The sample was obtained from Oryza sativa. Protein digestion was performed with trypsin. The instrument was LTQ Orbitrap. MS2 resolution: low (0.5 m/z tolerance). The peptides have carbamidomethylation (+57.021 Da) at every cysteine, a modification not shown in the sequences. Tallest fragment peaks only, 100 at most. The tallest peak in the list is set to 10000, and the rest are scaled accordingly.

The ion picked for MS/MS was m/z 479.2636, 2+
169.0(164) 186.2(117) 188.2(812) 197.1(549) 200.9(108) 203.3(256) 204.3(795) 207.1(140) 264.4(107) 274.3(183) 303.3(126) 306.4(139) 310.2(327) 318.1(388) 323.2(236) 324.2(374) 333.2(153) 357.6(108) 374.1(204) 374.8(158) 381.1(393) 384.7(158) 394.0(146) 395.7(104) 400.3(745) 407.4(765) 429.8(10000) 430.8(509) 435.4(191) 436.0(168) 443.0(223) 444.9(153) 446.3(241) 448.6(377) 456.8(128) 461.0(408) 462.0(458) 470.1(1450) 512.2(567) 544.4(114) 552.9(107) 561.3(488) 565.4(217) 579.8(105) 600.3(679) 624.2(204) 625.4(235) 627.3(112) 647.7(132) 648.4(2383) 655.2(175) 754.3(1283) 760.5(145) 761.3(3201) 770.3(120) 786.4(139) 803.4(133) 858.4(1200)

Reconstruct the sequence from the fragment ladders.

The precursor at m/z 479.2636, charge 2+, has a neutral mass of 956.513 Da.

y series from the C-terminal end, starting value H2O + H+ (19.018):
y2 204.3: +185.3 = tentatively A + N, or G + K/Q, order unknown
y4 446.3: +242.0 = tentatively E + L/I, or K/Q + N, order unknown
y5 561.3: +115.0 = D
y6 648.4: +87.1 = S
y7 761.3: +112.9 = L/I
y8 858.4: +97.1 = P
From the last y ion to the intact peptide (MH+): 99.1 = V

Reading from the N-terminal end, the b series starts at a proton (1.007):
b2 197.1: +196.1 = tentatively P + V, order unknown
b3 310.2: +113.1 = L/I
b5 512.2: +202.0 = tentatively A + M, or D + S, or T + T, order unknown
b6 625.4: +113.2 = L/I
b7 754.3: +128.9 = E
From: last b ion; to: whole peptide (MH+ - H2O); difference: 185.2 = tentatively A + N, or G + K/Q, order unknown

Partial sequence: VPLSDLE{185.3}. L = Leu or Ile.

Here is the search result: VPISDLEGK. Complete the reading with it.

185.3 = GK (calculated 185.116)
The whole peptide comes to 956.518 Da, against 956.513 measured.

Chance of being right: 0.99
Fragment ions:
mz,ion
204.3,y2+
446.3,y4+
561.3,y5+
648.4,y6+
761.3,y7+
381.1,y7++
858.4,y8+
429.8,y8++
197.1,b2+
310.2,b3+
512.2,b5+
625.4,b6+
754.3,b7+
470.1,p-H2O++